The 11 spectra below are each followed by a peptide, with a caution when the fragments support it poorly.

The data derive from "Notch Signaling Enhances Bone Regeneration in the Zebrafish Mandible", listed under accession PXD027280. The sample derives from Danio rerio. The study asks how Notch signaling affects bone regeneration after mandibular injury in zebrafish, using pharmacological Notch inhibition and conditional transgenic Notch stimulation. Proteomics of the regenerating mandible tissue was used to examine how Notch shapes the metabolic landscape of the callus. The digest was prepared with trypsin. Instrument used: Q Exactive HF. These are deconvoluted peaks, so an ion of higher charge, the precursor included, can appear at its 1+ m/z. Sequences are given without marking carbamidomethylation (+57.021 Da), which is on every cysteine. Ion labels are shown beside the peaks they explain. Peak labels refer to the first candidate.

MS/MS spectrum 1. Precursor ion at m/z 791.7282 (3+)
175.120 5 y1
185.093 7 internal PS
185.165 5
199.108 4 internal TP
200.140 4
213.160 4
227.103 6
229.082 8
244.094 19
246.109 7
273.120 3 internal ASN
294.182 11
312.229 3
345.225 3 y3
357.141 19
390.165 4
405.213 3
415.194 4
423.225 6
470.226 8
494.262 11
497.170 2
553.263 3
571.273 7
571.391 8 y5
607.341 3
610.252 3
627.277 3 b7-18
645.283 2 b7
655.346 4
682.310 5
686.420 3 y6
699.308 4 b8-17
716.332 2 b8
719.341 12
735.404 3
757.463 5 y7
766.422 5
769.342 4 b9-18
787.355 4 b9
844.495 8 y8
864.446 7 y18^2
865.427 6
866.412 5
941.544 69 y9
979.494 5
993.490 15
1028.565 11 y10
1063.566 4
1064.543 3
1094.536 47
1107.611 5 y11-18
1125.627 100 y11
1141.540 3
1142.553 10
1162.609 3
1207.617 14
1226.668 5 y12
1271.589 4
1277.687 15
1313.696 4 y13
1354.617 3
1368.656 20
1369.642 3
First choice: GGDNSTIAASNASTPSPSADLLGLR with an M+1 precursor
Probability: 0.90
Next best: nothing close
Backbone bonds with an ion: 14 of 24
Observed mass: 2372.163 Da (M+1 peak)
Order not shown by the fragments: G1-I7, S10-A12, G23-L24

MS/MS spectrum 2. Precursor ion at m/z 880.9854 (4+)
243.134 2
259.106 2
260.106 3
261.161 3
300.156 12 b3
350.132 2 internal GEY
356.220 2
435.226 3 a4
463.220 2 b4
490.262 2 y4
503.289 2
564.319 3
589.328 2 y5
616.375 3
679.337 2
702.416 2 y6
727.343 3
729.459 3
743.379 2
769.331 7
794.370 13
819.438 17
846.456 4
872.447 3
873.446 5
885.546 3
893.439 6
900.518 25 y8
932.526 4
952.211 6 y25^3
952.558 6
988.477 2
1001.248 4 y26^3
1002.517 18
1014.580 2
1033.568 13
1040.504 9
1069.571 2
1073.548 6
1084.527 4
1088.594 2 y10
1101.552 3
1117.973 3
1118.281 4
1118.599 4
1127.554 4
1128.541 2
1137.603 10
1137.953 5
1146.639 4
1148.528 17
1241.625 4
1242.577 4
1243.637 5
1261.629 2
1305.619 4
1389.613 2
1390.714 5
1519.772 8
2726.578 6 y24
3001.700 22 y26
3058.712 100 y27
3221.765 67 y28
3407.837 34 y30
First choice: LGEYGFQNALIVRYTRKVPQVSTPTLVEVSR
Probability: 0.90
Next best: nothing close
Precursor error: -2.2 ppm
Backbone bonds with an ion: 11 of 30
From protein: Albumin (ALB, P02769)
Species: Bos taurus
Observed mass: 3519.912 Da
Order not shown by the fragments: G2-E3, N8-V21, S22-T23, P24-T25, E28-R31

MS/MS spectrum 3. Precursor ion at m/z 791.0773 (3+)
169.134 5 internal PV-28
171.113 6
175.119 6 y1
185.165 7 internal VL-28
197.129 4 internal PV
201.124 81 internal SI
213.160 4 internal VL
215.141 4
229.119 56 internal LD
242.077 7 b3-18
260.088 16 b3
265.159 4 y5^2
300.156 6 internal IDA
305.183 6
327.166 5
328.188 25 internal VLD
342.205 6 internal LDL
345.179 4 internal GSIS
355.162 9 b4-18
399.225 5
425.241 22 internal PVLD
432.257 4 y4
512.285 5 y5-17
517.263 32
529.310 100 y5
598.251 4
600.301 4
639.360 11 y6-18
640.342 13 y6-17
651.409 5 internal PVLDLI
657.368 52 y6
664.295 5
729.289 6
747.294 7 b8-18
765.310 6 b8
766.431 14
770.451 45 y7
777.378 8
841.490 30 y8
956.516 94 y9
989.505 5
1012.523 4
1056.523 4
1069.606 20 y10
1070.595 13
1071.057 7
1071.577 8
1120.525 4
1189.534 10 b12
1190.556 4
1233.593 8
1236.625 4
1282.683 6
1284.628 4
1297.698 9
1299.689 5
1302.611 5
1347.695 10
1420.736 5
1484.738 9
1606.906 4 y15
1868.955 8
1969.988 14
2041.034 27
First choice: DGSISSSMPVLDLIDAIQPGSIR
Probability: 0.99
Next best: nothing close
Precursor error: -0.0 ppm
Backbone bonds with an ion: 11 of 22
From protein: Plastin-2 (lcp1, Q6P698)
Species: Danio rerio
Observed mass: 2370.210 Da
Order not shown by the fragments: D1-S3, I4-M8, P9-D12, G20-I22

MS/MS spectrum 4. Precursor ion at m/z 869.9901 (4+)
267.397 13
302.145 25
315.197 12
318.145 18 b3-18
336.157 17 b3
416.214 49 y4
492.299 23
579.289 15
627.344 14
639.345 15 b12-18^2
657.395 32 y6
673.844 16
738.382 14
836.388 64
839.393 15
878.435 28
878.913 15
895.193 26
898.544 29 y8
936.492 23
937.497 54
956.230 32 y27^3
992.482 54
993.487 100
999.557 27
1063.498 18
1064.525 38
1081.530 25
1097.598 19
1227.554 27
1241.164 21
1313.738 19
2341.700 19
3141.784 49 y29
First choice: TSFFQALGITTKISRGTIEILSDVQLIKPGDK
Probability: 0.60
Next best: nothing close
Observed mass: 3475.931 Da

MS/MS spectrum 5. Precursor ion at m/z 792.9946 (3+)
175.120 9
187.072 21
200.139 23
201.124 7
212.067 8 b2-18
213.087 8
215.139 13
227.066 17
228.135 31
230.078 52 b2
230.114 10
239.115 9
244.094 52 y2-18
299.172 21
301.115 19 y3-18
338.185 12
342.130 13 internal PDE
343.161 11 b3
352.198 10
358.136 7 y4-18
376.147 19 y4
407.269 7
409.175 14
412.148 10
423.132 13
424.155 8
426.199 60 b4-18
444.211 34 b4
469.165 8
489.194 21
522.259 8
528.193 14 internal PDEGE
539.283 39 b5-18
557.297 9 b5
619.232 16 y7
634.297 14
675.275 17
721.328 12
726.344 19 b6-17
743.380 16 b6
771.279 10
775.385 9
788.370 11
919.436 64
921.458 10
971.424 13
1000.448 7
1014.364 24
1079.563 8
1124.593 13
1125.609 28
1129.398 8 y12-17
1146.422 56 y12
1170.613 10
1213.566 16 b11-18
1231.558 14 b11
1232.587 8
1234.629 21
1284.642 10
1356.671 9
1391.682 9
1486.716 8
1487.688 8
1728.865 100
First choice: DNLTLWTSDNAPDEGEGGEGGEN
Probability: 0.90
Next best: nothing close
Precursor error: -0.3 ppm
Backbone bonds with an ion: 8 of 22
From protein: 14-3-3 protein theta (ywhaqb, Q803M8)
Species: Danio rerio
Observed mass: 2375.962 Da
Order not shown by the fragments: D1-N2, T7-A11, P12-E16, G17-E19, G20-N23

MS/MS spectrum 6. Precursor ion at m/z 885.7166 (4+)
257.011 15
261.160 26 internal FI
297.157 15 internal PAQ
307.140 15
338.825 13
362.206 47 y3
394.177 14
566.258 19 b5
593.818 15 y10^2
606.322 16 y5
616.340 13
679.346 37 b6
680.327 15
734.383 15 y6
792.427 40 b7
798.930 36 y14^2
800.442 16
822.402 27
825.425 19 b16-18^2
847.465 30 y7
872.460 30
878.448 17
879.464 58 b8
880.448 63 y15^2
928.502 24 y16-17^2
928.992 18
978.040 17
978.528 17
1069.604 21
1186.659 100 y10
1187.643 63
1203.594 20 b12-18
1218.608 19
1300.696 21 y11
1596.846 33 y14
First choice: VHEAELLSPGSTLVSFIYPAQNPELLQMLSQK
Probability: 0.90
Next best: nothing close
Precursor error: -0.2 ppm
Backbone bonds with an ion: 12 of 31
From protein: NAD(P) transhydrogenase, mitochondrial isoform X1 (nnt2, A0AC58HW59)
Species: Danio rerio
Observed mass: 3538.837 Da
Order not shown by the fragments: V1-E5, P9-I17, P19-Q21, P23-L25, M28-L29, S30-K32

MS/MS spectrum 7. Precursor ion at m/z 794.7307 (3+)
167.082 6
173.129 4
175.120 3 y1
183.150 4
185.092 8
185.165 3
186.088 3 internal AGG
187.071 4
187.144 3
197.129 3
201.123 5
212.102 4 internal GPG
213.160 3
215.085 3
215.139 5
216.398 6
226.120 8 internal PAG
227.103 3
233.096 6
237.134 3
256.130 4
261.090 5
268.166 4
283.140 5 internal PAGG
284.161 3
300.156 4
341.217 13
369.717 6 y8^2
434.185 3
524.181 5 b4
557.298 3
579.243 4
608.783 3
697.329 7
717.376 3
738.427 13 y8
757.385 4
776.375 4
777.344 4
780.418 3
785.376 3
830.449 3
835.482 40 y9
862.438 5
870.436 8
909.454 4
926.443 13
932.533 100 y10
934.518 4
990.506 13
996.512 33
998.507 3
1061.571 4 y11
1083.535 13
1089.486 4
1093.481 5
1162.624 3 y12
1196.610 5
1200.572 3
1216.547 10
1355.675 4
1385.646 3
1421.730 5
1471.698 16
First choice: FSCEPAGGLTSLTEPPPGPGVGVR
Probability: 0.90
Next best: nothing close
Precursor error: +0.7 ppm
Backbone bonds with an ion: 7 of 23
From protein: NADH dehydrogenase [ubiquinone] flavoprotein 2, mitochondrial (ndufv2, Q6PBX8)
Species: Danio rerio
Observed mass: 2381.170 Da
Order not shown by the fragments: F1-E4, P5-L12, P17-V23

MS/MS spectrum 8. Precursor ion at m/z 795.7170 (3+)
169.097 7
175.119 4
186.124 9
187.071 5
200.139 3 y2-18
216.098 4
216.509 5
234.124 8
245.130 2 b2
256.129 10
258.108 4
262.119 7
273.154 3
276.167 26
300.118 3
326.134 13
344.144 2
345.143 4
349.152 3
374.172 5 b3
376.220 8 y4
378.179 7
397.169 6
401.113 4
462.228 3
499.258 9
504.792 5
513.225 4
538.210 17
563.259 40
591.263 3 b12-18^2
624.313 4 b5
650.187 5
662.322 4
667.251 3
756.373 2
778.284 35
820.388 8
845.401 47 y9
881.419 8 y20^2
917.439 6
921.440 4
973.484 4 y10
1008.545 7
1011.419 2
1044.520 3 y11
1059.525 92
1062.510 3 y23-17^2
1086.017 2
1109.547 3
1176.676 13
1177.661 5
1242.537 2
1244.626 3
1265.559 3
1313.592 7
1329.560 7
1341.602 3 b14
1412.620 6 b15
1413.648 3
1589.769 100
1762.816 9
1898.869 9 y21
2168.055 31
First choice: LMELHGEGGSTSAAAKPAEGDTGAK
Probability: 0.90
Next best: nothing close
Precursor error: +0.6 ppm
Backbone bonds with an ion: 8 of 24
From protein: Small ribosomal subunit protein eS1 (rps3a, Q6PBY1)
Species: Danio rerio
Observed mass: 2384.129 Da
Order not shown by the fragments: L1-M2, G6-A14, P17-D21, T22-K25

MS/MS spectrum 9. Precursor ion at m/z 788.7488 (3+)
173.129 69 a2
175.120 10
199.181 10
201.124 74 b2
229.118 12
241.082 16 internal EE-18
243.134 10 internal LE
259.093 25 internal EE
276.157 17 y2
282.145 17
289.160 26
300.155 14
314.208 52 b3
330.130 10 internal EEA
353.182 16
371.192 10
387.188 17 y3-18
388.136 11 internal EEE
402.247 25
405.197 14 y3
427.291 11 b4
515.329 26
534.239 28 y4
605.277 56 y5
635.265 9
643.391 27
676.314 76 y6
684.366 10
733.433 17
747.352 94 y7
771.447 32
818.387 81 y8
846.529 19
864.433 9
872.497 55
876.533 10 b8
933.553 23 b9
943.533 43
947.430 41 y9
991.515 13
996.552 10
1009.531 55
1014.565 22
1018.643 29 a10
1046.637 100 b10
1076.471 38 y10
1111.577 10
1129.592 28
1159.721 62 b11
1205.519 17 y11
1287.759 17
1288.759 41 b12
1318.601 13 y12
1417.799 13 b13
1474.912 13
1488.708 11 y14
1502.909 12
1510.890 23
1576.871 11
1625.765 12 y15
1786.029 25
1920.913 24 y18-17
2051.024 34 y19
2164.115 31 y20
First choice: SLLLQIAHGLLEEEAAAAEEEK
Probability: 0.99
Next best: nothing close
Precursor error: +1.1 ppm
Backbone bonds with an ion: 17 of 21
From protein: Troponin I, skeletal, fast 2b.1 (tnni2b.1, Q567W1)
Species: Danio rerio
Observed mass: 2363.225 Da
Order not shown by the fragments: S1-L2, Q5-A7, E21-K22

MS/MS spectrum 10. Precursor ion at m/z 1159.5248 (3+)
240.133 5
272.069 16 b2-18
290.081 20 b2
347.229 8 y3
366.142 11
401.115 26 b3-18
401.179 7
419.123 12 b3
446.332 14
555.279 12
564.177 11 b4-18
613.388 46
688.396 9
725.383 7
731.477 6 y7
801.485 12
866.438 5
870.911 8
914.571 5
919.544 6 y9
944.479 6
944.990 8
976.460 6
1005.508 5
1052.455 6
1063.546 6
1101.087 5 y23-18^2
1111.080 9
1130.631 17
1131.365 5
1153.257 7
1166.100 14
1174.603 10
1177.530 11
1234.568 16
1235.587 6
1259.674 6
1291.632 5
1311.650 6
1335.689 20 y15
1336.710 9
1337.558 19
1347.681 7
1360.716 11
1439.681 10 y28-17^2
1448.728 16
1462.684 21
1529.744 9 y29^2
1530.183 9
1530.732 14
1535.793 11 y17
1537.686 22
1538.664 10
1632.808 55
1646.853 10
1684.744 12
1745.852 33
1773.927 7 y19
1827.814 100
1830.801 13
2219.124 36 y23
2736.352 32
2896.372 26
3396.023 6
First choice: ECEYCDCLQGFQLTHSLGGGTGSGMGTLLISK
Probability: 0.90
Next best: nothing close
Precursor error: +0.3 ppm
Backbone bonds with an ion: 9 of 31
From protein: Tubulin beta chain (tubb6, A0A0R4IXC8)
Species: Danio rerio
Observed mass: 3475.553 Da
Order not shown by the fragments: E1-C2, Y4-Q9, G10-L13, T14-H15, S16-L17, G18-S23, G24-M25, G26-L29, I30-K32

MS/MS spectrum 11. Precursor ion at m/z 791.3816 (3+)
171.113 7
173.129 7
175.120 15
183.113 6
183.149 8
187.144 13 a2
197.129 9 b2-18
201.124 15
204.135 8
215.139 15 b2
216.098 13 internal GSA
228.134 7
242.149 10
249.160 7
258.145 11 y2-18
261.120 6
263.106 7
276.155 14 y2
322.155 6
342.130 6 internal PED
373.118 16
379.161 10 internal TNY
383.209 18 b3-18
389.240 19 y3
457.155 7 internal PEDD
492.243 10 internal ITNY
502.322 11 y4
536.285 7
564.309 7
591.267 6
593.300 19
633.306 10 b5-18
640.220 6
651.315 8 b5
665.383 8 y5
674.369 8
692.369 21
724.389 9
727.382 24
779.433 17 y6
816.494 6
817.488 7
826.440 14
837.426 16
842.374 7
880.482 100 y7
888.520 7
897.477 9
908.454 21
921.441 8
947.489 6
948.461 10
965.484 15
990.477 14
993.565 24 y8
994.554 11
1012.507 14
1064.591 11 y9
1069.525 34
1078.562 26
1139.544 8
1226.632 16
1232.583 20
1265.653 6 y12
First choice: LTWYSPEDDGGSAITNYIIEK
Probability: 0.99
Next best: nothing close
Precursor error: +0.4 ppm
Backbone bonds with an ion: 11 of 20
From protein: Titin isoform X1 (ttn.2, A0AC58GHF7)
Species: Danio rerio
Observed mass: 2371.123 Da
Order not shown by the fragments: L1-T2, W3-S5, P6-D9, G10-S12, E20-K21